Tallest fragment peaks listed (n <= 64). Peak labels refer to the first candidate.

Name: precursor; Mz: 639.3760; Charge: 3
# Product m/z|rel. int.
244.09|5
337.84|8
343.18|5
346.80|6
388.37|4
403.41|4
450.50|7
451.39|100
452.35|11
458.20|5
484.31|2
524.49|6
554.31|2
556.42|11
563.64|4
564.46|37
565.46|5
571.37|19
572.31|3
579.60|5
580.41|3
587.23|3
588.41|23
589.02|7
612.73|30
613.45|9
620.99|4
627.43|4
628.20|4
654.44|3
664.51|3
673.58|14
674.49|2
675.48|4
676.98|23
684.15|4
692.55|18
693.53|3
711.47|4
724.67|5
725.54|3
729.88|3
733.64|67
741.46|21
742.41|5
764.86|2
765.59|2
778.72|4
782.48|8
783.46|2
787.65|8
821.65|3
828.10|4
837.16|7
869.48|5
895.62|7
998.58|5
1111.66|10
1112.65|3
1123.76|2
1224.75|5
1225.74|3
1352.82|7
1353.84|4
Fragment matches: 451.39 (y1) | 564.46 (y2) | 692.55 (y3) | 346.80 (y3++) | 403.41 (y4++) | 524.49 (y6++) | 588.41 (y7++) | 673.58 (y9++) | 837.16 (y12++) | 244.09 (b2) | 343.18 (b3) | 458.20 (b4) | 571.37 (b5) | 741.46 (b7) | 869.48 (b8) | 998.58 (b9) | 1111.66 (b10) | 556.42 (b10++) | 1224.75 (b11) | 612.73 (b11++) | 1352.82 (b12) | 676.98 (b12++) | 733.64 (b13++) | 675.48 (y3-NH3) | 554.31 (b5-NH3) | 452.35 (y1 M+1) | 565.46 (y2 M+1) | 572.31 (b5 M+1) | 693.53 (y3 M+1) | 742.41 (b7 M+1) | 1112.65 (b10 M+1) | 1225.74 (b11 M+1) | 1353.84 (b12 M+1)
Peptide call: DQVDIAVQELLQLK(tmtpro) 99%
Modifications: a TMTpro tag on K14
Calculated mass: 1915.0951 Da
Mass error: +5.8 ppm
Bonds covered: 11 of 13
Protein: Bifunctional glutamate/proline--tRNA ligase (EPRS1, P07814)
Location: 926-939
Organism: Homo sapiens
Residues the ladder does not order: D1-Q2, A6-V7

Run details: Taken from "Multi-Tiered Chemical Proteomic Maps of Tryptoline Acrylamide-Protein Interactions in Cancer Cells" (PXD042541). The sample is from Homo sapiens. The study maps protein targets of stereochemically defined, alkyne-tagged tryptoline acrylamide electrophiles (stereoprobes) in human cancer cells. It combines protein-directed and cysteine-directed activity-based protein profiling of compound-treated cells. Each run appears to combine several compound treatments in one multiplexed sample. Sample details: strain: Ramos; material: cells. Enzyme: trypsin. Fragmentation used: CID. Fragment m/z values are accurate only to about 0.5.